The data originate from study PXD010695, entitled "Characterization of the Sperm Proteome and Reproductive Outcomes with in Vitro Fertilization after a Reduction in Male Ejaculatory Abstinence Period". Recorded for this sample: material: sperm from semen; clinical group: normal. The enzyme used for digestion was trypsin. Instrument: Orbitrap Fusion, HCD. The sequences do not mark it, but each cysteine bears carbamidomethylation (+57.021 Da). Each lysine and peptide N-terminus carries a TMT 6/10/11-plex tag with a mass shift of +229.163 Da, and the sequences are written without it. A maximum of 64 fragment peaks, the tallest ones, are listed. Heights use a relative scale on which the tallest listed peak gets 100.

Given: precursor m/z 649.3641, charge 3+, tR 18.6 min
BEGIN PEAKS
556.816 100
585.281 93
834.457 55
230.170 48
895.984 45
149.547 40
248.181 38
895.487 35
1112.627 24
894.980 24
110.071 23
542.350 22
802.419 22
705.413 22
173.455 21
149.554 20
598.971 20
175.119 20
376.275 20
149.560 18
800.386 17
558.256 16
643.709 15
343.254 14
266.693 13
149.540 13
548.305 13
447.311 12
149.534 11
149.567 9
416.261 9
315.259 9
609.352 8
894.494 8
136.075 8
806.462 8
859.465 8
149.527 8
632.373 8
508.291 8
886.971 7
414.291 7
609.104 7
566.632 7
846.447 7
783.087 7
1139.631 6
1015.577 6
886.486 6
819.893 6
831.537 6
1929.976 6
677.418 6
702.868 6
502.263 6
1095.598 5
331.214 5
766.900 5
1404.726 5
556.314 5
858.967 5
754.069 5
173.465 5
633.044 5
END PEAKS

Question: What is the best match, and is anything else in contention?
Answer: LAQYEPPQEEKR
Match confidence: 0.99
Could also be: n/a

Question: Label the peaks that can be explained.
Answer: y1 175.12, y2^2+ 266.69, y3^2+ 331.21, y6 1015.58, y6^2+ 508.29, y7 1112.63, y7^2+ 556.82, y9 1404.73, y9^2+ 702.87, y10^2+ 766.90, y11^2+ 802.42, b1 343.25, b2 414.29, b3 542.35, b4 705.41, b5 834.46, b11^2+ 886.49, y7-NH3 1095.60, y7-NH3^2+ 548.31, a1 315.26, a4 677.42, a5 806.46, Imm-Y 136.08, whole tag 230.17

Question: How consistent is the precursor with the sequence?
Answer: Error in ppm: +1.5 (calculated m/z 649.3631).

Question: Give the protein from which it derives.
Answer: c-Myc-binding protein (MYCBP, Q99417), residues 90 to 101.

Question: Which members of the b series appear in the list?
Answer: b1, b2, b3, b4, b5 and b11.

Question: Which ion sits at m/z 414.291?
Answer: The signal at m/z 414.291 is annotated b2: the first 2 residues (LA), charge 1+.